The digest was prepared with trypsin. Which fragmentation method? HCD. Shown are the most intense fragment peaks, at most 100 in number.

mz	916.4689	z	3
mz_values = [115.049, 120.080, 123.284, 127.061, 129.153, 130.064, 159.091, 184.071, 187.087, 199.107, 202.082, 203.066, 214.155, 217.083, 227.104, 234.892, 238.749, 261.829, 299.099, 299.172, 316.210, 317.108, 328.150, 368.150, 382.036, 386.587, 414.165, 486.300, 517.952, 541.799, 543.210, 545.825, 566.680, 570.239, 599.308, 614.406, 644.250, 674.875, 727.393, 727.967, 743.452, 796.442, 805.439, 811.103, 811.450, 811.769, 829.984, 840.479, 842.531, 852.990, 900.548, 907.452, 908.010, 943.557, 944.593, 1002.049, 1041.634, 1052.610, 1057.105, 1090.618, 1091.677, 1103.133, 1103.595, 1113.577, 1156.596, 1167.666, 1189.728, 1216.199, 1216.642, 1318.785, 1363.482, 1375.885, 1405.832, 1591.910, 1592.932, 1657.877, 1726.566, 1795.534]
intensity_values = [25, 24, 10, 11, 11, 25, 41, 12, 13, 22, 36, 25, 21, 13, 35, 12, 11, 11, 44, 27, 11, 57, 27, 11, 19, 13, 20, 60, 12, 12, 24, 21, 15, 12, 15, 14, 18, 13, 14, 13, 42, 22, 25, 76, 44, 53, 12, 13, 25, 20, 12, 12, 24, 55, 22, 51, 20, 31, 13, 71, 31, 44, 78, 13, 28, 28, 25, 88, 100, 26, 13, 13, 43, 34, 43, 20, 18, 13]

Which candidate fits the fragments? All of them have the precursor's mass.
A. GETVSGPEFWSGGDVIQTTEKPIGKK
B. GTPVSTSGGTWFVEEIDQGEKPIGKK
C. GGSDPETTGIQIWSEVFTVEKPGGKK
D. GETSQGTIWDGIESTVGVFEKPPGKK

Choice C, GGSDPETTGIQIWSEVFTVEKPGGKK. Matched ions (b and y): 1 for A, 0 for B, 14 for C and 0 for D.

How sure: very high
Assignments: [(1090.618, "y10"), (486.300, "y5"), (317.108, "b4"), (943.557, "y9"), (1002.049, "y18²⁺"), (299.099, "b4-H2O"), (743.452, "y7"), (159.091, "immonium W"), (202.082, "b3"), (328.150, "PET internal"), (299.172, "GIQ internal"), (115.049, "b2"), (908.010, "y16-H2O²⁺"), (543.210, "b6"), (120.080, "immonium F"), (796.442, "y14²⁺"), (545.825, "y10²⁺"), (414.165, "b5"), (644.250, "b7"), (599.308, "PETTGI internal"), (614.406, "y6"), (184.071, "b3-H2O")]